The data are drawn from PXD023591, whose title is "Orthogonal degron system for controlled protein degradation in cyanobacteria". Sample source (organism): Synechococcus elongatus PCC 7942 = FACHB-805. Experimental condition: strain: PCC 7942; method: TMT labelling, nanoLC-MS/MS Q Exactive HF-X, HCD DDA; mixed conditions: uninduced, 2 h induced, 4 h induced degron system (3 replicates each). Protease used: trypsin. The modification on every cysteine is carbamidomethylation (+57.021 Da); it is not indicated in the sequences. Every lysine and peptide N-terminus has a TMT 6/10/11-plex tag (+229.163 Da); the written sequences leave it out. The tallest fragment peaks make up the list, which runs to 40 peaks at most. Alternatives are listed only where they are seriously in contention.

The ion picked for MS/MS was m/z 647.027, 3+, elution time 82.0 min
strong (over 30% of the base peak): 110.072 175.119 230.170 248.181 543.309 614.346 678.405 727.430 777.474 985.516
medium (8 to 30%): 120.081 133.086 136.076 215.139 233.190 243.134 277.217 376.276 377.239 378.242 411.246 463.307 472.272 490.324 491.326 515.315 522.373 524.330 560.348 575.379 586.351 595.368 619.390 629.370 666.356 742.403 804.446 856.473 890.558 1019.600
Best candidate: AGNAALEELVM[+15.9949]ALHVR
P(correct): 99%
Modified residues: oxidation on M11 | Chemical formula: C81[13C]4H144N23[15N]O25S | Theoretical neutral mass: 1938.0560 Da | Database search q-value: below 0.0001 | Stretches of unproven order: A1-N3, L9-V10, H14-V15
Peak annotations: 110.072 imm(H) | 175.119 y1 | 215.139 internal LE-CO | 230.170 tag ion | 243.134 internal LE | 411.246 y3 | 472.272 b3 | 515.315 a4 | 524.330 y4 | 543.309 b4 | 586.351 a5 | 595.368 y5 | 614.346 b5 | 678.405 y6-CH4SO | 727.430 b6 | 742.403 y6 | 777.474 y7-CH4SO | 856.473 b7 | 890.558 y8-CH4SO | 985.516 b8 | 1019.600 y9-CH4SO